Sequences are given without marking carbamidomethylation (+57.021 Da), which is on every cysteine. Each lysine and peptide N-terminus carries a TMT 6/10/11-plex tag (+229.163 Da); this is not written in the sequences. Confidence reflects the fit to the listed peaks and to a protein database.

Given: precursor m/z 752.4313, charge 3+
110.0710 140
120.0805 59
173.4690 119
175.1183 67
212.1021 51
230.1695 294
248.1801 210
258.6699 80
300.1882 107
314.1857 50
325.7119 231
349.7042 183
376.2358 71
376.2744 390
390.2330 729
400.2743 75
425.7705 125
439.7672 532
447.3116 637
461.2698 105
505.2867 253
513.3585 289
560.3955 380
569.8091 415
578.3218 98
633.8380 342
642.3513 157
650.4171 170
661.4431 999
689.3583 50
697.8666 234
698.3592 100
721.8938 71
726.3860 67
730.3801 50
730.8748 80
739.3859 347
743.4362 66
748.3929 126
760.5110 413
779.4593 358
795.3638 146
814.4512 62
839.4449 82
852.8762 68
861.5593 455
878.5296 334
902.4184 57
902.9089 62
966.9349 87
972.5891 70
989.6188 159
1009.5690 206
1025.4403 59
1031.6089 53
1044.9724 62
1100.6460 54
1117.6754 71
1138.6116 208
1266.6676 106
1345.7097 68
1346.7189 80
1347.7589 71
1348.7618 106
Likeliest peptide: VAIHEVMEQQTVTIAK [very high]
Modified residues: only the fixed ones
Formula: C94[13C]8H173N23[15N]2O29S
Monoisotopic mass: 2254.2761 Da
Explained intensity: 76%
From protein: DNA replication licensing factor MCM3 (CTHT_0034110, G0S643)
Position in protein: 426-441
Organism: Chaetomium thermophilum
Precursor neutral mass: 2254.272 Da
Labelled peaks: y4 (661.4431) | b5^2 (390.2330) | y2 (447.3116) | b6^2 (439.7672) | y6 (861.5593) | b8^2 (569.8091) | y5 (760.5110) | y1 (376.2744) | y3 (560.3955) | b5 (779.4593) | b11-H2O^2 (739.3859) | b9^2 (633.8380) | b6 (878.5296) | cleaved tag (230.1695) | b3 (513.3585) | b7^2 (505.2867) | b10^2 (697.8666) | b4^2 (325.7119) | b8 (1138.6116) | b7 (1009.5690) | b4 (650.4171) | y7 (989.6188) | immonium H (110.0710) | b11^2 (748.3929) | b9 (1266.6676) | b13-H2O^2 (839.4449) | b2 (400.2743) | y8 (1117.6754) | y7-NH3 (972.5891) | y8-NH3 (1100.6460) | b10-NH3^2 (689.3583)

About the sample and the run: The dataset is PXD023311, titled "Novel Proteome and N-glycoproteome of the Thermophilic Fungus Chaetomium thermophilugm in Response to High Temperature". Origin (species): Thermochaetoides thermophila. Experimental condition: strain: CGMCC 3.17990; material: mycelium; medium: CCM medium; time: 3 days growth; temperature: 30, 50 and 55 °C mixed in one TMT set; fraction: 7. enzyme=trypsin. The measurements used Q Exactive Plus as the mass spectrometer and HCD for fragmentation.